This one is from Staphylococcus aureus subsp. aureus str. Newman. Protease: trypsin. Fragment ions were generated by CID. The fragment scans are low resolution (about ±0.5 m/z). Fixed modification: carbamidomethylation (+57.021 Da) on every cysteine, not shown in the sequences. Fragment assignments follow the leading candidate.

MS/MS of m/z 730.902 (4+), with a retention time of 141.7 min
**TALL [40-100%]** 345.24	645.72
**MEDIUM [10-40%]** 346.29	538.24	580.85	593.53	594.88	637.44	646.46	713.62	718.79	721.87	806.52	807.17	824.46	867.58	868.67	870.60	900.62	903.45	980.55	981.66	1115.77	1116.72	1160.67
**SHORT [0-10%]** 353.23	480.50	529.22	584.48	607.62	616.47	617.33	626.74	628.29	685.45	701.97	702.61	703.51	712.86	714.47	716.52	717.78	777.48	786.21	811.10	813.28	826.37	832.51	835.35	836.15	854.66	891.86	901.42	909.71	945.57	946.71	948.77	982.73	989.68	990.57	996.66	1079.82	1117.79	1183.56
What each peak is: none
Top hit: unassigned